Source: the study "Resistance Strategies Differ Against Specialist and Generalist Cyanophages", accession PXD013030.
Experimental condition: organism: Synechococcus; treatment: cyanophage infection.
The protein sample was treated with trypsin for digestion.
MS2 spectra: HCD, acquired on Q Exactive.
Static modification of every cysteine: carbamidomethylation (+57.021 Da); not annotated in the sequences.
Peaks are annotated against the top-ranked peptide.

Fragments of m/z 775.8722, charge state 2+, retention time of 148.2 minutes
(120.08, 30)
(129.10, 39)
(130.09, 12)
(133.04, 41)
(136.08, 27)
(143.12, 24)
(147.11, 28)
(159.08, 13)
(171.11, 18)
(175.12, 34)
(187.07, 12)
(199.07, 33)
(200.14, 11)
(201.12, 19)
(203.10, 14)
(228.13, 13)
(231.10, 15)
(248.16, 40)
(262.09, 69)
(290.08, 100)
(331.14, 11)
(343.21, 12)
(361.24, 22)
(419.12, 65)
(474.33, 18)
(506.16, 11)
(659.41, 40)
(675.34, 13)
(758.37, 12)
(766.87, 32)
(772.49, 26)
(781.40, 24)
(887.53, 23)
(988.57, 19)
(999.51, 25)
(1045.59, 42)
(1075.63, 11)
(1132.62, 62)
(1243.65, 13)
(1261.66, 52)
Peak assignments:
y1 +K	147.11
y2 +T	248.16
y3 +L	361.24
y4 +L	474.33
y6 +GQ	659.41
y7 +L	772.49
y8 +D	887.53
y9 +T	988.57
y10 +G	1045.59
y11 +S	1132.62
y12 +E	1261.66
b2 +CE	290.08
b3 +E	419.12
b4 +S	506.16
y1-H2O	129.10
y1-NH3	130.09
y12-H2O	1243.65
a1	133.04
a2	262.09
prec-H2O^2	766.87
int. LG-CO	143.12
int. GT	159.08
int. LG	171.11
Peptide matches:
1. CEESGTDLGQLLTK, 99%
PTMs: only the fixed ones | Molecular formula: C63H107N17O26S | Error: +0.3 ppm | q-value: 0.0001